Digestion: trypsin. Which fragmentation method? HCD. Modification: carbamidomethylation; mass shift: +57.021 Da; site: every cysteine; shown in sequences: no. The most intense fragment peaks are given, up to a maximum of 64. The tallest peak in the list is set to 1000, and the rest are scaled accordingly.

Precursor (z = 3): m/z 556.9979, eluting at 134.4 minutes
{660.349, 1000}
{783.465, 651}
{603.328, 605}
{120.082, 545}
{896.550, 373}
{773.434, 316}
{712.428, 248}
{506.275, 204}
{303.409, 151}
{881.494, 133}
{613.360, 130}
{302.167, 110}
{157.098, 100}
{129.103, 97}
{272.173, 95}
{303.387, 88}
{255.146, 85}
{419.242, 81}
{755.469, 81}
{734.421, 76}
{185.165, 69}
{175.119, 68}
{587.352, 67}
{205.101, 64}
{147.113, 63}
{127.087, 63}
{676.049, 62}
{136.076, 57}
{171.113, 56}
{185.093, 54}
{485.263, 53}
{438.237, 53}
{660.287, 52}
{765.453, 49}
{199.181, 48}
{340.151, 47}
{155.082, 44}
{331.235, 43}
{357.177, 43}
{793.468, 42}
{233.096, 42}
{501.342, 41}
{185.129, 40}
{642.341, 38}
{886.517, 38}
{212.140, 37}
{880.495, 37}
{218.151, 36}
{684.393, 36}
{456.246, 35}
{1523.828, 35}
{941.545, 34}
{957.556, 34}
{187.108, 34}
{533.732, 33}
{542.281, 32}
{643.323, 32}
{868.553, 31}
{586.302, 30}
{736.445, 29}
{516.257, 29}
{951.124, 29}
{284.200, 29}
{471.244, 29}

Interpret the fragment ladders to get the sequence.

Precursor record: m/z 556.9979 | charge 3+ | neutral mass 1667.972 Da.

y ladder (C-terminus first), start = water + proton (19.018):
y1 175.119: +156.101 = R
y2 272.173: +97.054 = P
y3 419.242: +147.069 = F
y4 506.275: +87.033 = S
y5 603.328: +97.053 = P
y6 660.349: +57.021 = G
y7 773.434: +113.085 = L/I
y8 886.517: +113.083 = L/I
y9 957.556: +71.039 = A
Delta (MH+ - last y): 711.42 = an open gap

b-ion series, N-terminus onward, starting at 1.007 (a proton):
b ion 613.360: +612.353 = an open gap
b ion 712.428: +99.068 = V
b ion 783.465: +71.037 = A
b ion 896.550: +113.085 = L/I

Sequence with mass gaps: {612.353}VALLGPSFPR. Any L could be I.

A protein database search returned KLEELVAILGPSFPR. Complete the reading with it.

The gap of 612.353 is KLEEL, calculated 612.348.
Peptide mass: 1667.961 Da (calculated).

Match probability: 99%
Identified fragments:
- 175.119: y1
- 272.173: y2
- 419.242: y3
- 506.275: y4
- 603.328: y5
- 302.167: y5 2+
- 660.349: y6
- 773.434: y7
- 886.517: y8
- 957.556: y9
- 613.360: b5
- 712.428: b6
- 783.465: b7
- 896.550: b8
- 255.146: y2-NH3
- 586.302: y5-NH3
- 642.341: y6-H2O
- 643.323: y6-NH3
- 765.453: b7-H2O
- 755.469: a7
- 868.553: a8
- 127.087: internal GP-CO
- 155.082: internal GP
- 157.098: internal PS-CO
- 171.113: internal VA
- 185.093: internal PS
- 185.129: internal AI
- 284.200: internal LVA
- 471.244: internal EELV
- 485.263: internal LEEL
- 120.082: immonium F
Probably mixed in: QIDVPSFSGSFGILAK [z=3] - y1 147.113, y2 218.151, y3 331.235, b3 357.177, b4 456.246, y5 501.342